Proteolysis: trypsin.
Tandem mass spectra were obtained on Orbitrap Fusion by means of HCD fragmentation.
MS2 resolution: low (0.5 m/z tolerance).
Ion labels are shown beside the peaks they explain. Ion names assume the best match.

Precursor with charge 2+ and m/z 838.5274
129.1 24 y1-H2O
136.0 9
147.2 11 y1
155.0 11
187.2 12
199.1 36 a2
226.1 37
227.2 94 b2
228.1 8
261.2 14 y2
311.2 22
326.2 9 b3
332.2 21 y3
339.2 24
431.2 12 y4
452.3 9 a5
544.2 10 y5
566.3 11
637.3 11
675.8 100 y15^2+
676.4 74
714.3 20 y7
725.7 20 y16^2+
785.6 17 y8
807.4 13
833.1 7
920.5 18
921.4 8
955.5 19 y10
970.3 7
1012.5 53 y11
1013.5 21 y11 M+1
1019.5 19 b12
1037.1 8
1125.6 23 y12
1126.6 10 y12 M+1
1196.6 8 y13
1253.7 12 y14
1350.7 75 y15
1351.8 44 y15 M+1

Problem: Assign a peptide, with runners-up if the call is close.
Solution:
  LLVPGALGGLAGLLVANK (confident, 99%)

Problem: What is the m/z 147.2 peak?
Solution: For m/z 147.2, the assignment is y1: the last residue (K), charge 1+.

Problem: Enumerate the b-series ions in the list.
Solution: b2, b3 and b12.

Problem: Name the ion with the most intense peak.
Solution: That peak, m/z 675.8, is y15^2+: the last 15 residues (PGALGGLAGLLVANK), charge 2+.

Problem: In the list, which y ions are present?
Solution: y1, y2, y3, y4, y5, y7, y8, y10, y11, y12, y13, y14, y15 and y16.